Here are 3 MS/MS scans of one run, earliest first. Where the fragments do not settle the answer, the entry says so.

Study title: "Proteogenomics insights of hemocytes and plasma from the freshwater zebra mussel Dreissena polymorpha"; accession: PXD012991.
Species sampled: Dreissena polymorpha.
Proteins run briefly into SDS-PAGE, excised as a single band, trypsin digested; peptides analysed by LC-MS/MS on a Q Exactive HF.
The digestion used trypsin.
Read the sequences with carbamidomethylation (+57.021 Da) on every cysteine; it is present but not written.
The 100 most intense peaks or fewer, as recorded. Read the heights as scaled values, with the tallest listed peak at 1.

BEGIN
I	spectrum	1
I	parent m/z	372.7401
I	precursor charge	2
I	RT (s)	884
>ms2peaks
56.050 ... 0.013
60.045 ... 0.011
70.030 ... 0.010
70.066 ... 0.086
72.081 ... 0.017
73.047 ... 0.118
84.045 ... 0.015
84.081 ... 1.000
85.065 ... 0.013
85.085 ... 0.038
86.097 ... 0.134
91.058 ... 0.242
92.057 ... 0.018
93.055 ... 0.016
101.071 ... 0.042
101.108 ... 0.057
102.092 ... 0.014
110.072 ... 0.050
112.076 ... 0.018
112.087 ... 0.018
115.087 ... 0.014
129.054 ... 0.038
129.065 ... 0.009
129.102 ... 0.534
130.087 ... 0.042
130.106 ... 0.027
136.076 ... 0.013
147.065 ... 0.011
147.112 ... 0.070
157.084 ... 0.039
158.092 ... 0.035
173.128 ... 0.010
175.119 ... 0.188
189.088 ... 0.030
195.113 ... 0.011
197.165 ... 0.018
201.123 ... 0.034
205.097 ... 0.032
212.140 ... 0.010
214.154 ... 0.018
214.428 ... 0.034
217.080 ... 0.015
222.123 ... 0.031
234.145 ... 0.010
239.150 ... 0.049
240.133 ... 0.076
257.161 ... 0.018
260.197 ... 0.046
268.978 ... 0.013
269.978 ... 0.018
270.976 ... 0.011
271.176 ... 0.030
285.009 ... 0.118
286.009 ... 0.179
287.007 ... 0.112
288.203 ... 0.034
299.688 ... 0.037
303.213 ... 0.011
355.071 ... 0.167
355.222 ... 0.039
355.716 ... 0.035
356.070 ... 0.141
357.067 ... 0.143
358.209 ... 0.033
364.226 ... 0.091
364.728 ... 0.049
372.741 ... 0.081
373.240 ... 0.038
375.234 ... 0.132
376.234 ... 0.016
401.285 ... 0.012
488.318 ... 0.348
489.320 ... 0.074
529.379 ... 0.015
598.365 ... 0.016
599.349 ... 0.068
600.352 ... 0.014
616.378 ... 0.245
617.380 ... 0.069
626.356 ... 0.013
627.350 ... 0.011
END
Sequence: KAGISIR [85%]
Interpreted peaks:
- S immonium, 60.05
- K-NH3 immonium, 84.08
- K-NH3 immonium M+1, 85.09
- L/I immonium, 86.10
- a1, 101.11
- R-NH3 immonium, 112.09
- y1-NH3, 158.09
- y1, 175.12
- b3-H2O, 239.15
- b3-NH3, 240.13
- b3, 257.16
- y2-NH3, 271.18
- y2, 288.20
- y6-H2O^2, 299.69
- y3-NH3, 358.21
- precursor-NH3^2, 364.23
- precursor-NH3^2 M+1, 364.73
- precursor^2, 372.74
- precursor^2 M+1, 373.24
- y3, 375.23
- y4, 488.32
- y4 M+1, 489.32
- y6-H2O, 598.37
- y6-NH3, 599.35
- y6-NH3 M+1, 600.35
- y6, 616.38
- y6 M+1, 617.38

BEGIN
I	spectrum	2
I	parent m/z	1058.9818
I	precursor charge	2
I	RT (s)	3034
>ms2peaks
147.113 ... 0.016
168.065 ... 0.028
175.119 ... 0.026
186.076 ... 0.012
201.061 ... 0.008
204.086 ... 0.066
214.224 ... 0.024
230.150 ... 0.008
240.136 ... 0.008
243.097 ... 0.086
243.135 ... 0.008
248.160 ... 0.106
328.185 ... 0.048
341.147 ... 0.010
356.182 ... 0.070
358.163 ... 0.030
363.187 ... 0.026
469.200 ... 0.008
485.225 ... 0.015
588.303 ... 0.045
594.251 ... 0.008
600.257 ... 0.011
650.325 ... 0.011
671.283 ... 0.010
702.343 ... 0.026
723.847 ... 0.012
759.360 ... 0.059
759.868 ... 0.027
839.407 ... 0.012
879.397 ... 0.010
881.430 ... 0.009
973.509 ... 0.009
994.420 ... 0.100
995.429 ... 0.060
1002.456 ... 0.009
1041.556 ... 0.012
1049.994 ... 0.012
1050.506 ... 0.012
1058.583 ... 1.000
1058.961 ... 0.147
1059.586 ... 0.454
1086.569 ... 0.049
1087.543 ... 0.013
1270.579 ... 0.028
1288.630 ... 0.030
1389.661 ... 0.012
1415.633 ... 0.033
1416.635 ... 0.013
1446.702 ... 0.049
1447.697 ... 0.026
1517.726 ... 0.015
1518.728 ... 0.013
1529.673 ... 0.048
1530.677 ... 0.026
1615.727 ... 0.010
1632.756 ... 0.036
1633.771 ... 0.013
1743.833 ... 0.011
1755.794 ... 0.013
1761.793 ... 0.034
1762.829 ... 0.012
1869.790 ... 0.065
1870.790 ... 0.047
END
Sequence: no peptide assigned

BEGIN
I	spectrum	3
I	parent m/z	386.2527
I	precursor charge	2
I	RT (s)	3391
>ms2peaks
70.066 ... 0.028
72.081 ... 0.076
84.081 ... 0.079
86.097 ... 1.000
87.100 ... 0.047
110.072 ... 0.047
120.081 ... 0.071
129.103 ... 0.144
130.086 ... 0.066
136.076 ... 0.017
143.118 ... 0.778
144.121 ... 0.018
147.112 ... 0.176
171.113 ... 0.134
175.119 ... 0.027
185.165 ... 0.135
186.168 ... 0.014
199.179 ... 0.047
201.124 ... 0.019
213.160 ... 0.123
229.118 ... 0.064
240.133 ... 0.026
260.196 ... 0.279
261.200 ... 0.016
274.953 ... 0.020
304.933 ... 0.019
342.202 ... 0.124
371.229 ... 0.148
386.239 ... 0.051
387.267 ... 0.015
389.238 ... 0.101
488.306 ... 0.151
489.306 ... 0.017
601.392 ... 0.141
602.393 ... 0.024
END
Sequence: GLLVELK [90%]
Interpreted peaks:
- V immonium, 72.08
- K-NH3 immonium, 84.08
- L/I immonium, 86.10
- L/I immonium M+1, 87.10
- y1-H2O, 129.10
- y1-NH3, 130.09
- a2, 143.12
- a2 M+1, 144.12
- y1, 147.11
- b2, 171.11
- internal LV-CO, 185.17
- internal LV-CO M+1, 186.17
- internal VE-CO, 201.12
- internal LV, 213.16
- internal VE, 229.12
- y2, 260.20
- y2 M+1, 261.20
- internal LVE, 342.20
- y3-H2O, 371.23
- y3, 389.24
- y4, 488.31
- y4 M+1, 489.31
- y5, 601.39
- y5 M+1, 602.39